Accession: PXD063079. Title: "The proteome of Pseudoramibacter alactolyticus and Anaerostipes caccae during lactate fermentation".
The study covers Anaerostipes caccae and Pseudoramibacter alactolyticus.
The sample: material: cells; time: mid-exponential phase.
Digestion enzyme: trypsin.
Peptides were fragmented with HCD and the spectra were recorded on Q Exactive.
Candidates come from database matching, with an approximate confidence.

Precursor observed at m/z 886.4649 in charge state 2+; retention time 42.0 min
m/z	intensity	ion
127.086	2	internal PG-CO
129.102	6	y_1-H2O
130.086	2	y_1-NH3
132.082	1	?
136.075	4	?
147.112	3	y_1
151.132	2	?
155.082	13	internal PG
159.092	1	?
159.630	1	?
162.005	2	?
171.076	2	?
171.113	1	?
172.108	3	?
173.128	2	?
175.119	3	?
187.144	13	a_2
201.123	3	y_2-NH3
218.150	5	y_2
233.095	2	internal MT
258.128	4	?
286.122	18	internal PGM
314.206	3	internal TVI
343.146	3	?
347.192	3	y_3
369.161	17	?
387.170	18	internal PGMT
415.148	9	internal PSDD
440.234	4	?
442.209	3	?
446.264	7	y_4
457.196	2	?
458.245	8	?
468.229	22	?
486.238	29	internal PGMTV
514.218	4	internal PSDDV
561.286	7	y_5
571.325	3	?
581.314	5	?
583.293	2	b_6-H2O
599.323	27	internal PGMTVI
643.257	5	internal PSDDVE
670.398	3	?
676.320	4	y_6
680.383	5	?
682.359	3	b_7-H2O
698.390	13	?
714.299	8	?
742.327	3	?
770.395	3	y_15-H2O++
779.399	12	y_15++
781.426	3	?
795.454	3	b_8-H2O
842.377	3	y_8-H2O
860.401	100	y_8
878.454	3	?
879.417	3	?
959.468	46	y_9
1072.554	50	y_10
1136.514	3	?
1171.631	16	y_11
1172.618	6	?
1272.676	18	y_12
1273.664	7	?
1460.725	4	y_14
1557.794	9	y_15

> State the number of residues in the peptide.
17 residues in total.

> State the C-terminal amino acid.
K, lysine.

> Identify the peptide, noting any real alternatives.
1) TIPGMTVIVPSDDVEAK (confidence 99%)

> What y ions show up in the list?
y1, y2, y3, y4, y5, y6, y8, y9, y10, y11, y12, y14 and y15.

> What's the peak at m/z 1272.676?
m/z 1272.676: y_12, the last 12 residues (TVIVPSDDVEAK), charge 1+.